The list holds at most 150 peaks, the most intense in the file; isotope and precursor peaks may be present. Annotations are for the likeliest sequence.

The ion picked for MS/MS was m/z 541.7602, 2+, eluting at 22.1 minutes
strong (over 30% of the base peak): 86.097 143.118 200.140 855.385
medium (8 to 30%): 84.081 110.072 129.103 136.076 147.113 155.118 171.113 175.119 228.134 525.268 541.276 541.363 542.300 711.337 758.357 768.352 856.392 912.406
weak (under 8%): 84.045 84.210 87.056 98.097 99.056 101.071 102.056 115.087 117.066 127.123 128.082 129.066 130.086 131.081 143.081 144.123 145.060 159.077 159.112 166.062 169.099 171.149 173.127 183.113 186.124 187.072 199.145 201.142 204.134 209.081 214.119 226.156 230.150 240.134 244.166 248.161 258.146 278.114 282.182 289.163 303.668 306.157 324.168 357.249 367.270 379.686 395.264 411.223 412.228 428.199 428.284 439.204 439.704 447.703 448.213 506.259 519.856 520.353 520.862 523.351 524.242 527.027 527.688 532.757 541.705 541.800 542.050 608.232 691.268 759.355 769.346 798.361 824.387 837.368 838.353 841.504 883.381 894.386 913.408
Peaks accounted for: y1 = 147.113 | y2 = 248.161 | y3 = 411.223 | y4 = 525.268 | y5 = 711.337 | y6 = 768.352 | y7 = 855.385 | y7^2 = 428.199 | y8 = 912.406 | b2 = 171.113 | b3 = 228.134 | y1-H2O = 129.103 | y1-NH3 = 130.086 | y2-H2O = 230.150 | y7-H2O = 837.368 | y7-NH3 = 838.353 | y8-H2O^2 = 447.703 | a2 = 143.118 | a3 = 200.140 | p-H2O^2 = 532.757 | int. GS-CO = 117.066 | int. GS = 145.060 | int. LGS-H2O = 240.134 | int. LGS = 258.146 | int. NY = 278.114 | immonium K-NH3 = 84.081 | immonium L/I = 86.097 | immonium N = 87.056 | immonium Y = 136.076 | a2+i = 144.123 | a3+i = 201.142 | y3+i = 412.228 | y7+i = 856.392 | y8+i = 913.408
First choice: GLGSGE(cam)NYTK
Estimated confidence: good
Mods: carbamidomethylation on E6
Formula: C45H71N13O18
Monoisotopic mass: 1081.5040 Da
Bonds covered: 8 of 9
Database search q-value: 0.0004
Observed mass: 1081.506 Da
Residues whose order the peaks leave open: G1-L2

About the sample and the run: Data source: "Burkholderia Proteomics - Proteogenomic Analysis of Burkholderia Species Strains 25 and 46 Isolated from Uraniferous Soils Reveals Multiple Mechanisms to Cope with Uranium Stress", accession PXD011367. Taxonomy: Burkholderia sp. H5.7(2011). Experimental condition: strain: SRS-46; genome: SAMN08567954; material: cells; treatment: untreated (no uranium); dose: 0 µM uranium; time: 1 day; medium: 4 M medium with 0.04% yeast extract. Proteins were digested with trypsin. Run on Q Exactive.